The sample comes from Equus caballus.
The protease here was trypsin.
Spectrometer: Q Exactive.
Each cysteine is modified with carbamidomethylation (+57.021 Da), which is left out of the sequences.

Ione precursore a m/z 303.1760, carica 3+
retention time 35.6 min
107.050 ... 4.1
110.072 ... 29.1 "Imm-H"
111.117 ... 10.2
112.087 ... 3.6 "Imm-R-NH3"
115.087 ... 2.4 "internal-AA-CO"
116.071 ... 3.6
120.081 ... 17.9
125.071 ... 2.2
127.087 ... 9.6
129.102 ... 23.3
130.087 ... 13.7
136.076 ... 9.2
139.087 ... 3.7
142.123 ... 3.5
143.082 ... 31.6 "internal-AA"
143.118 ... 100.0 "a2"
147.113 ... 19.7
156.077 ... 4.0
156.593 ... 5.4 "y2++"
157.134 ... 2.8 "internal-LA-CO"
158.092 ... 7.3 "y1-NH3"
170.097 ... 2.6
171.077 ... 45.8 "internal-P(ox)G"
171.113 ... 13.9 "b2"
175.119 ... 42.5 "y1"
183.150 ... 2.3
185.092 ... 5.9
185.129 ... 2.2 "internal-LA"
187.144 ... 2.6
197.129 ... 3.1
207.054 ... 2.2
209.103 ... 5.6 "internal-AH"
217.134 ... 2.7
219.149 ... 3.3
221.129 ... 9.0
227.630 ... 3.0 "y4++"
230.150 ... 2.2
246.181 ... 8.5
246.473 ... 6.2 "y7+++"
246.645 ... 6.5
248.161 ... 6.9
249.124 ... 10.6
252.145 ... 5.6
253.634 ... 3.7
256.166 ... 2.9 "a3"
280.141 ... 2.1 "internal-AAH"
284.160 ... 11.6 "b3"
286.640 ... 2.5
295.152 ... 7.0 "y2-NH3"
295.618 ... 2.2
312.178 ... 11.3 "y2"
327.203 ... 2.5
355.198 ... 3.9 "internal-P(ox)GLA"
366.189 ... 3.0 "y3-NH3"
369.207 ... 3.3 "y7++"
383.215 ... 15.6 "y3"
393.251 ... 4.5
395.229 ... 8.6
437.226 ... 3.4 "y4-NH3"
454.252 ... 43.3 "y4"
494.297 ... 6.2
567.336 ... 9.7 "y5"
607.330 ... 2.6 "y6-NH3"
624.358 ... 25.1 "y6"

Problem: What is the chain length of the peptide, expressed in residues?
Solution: 9 amino acid residues.

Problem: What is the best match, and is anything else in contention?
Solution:
* GLP(ox)GLAAHR 90%